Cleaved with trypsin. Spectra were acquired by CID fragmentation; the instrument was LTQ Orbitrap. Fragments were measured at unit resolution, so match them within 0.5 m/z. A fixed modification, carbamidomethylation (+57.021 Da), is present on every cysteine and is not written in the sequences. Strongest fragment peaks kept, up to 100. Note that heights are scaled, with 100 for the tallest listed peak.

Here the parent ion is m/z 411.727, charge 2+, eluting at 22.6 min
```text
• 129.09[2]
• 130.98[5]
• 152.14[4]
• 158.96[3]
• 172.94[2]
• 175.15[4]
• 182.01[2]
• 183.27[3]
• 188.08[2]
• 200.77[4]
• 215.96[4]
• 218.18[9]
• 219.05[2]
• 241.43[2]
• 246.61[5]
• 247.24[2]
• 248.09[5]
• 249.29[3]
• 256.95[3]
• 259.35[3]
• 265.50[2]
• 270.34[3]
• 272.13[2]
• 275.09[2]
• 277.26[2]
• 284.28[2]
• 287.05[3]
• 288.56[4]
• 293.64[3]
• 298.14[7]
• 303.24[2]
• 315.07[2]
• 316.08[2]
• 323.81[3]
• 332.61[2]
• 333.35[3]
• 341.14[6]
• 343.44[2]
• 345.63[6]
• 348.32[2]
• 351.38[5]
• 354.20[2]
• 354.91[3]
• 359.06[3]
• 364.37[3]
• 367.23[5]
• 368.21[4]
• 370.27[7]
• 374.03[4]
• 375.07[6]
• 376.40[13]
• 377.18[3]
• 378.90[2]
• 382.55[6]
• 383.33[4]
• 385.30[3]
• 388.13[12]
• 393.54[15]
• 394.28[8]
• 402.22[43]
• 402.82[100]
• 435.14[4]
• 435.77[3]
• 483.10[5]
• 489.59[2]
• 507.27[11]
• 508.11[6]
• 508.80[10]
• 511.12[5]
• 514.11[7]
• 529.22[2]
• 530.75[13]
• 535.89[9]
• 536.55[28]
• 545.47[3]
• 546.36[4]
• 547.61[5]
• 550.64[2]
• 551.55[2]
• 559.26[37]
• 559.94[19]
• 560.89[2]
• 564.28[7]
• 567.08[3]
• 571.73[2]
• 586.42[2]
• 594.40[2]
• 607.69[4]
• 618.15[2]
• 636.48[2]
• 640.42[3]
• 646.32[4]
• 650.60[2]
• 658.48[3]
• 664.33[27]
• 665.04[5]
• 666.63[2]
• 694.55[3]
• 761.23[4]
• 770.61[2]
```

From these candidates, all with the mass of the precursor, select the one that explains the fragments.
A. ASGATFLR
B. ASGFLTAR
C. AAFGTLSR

ASGATFLR, listed as A. Matching b and y ions: 12 for A, 8 for B and 5 for C.

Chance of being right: 99%
Fragment ions: precursor-H2O 2+ 402.82 | y4 536.55 | y6 664.33 | y7 2+ 376.40 | b5 388.13 | a6 507.27 | y1 175.15 | y3 435.14 | y6-H2O 646.32 | b2 158.96 | b4 287.05 | a3 188.08